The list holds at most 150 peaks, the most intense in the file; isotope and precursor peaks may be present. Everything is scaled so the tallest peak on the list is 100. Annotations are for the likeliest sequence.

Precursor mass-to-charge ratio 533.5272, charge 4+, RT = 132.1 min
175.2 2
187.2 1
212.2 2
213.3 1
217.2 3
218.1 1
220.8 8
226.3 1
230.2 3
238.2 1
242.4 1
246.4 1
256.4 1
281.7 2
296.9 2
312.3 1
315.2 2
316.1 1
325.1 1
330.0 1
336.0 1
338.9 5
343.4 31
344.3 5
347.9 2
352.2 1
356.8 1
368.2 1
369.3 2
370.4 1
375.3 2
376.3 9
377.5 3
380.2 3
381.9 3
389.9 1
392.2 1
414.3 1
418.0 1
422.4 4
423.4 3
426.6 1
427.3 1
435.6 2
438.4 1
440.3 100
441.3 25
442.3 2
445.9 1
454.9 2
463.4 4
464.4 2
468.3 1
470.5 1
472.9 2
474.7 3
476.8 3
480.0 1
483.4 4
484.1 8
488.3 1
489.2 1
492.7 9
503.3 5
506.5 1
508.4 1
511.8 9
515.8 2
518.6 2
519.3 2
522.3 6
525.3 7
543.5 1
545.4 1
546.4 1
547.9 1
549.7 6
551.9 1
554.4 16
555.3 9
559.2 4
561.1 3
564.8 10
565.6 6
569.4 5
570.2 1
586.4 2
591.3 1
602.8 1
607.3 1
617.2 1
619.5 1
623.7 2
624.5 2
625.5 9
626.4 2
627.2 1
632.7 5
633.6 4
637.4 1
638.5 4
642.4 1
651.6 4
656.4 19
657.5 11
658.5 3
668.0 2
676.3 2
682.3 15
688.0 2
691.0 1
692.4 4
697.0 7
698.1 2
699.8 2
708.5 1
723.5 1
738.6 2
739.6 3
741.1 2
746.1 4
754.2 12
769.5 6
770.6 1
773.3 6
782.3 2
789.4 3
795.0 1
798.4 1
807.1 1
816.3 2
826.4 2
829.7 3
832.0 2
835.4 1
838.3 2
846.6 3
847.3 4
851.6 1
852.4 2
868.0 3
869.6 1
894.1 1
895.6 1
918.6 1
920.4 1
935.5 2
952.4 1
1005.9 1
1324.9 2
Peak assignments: 175.2 y1 +R, 569.4 y5, 656.4 y6 +S, 769.5 y7 +L, 525.3 y9^2 +E[Cation:Ca]L, 697.0 y12^2 +ETL, 754.2 y13^2 +N, 789.4 y14^2 +A, 554.4 b3 +[TMT6plex]-LPN, 739.6 b5 +AN, 682.3 b10^2, 220.8 y4^2 or b2^2, 343.4 y3 or b1, 440.3 y4 or b2, 625.5 b4 or b9^2, 570.2 y5 iso1, 770.6 y7 iso1
Top hit: [TMT6plex]-LPNANETLELLSEPPAR + a calcium ion in place of two protons (+37.947 Da) (site open) (probable, 90%)
Neutral mass: 2130.080 Da

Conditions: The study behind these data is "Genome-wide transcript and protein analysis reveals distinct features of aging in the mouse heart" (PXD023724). Organism of origin: Mus musculus. Cross-sectional aging study of hearts from genetically diverse Diversity Outbred mice at 6, 12 and 18 months of age, combining transcriptome and TMT proteome data to find age-related changes and genetic loci modulating them. Ten mice of mixed age and sex were labelled per TMT 10-plex batch, and each batch was fractionated. Experimental condition: strain: Diversity Outbred; material: heart; mixed in run: 10 mice of ages 6, 12 and 18 months, both sexes. Proteolytic enzyme: trypsin. Instrument and fragmentation method: Orbitrap Fusion, CID. MS2 resolution: low (0.5 m/z tolerance).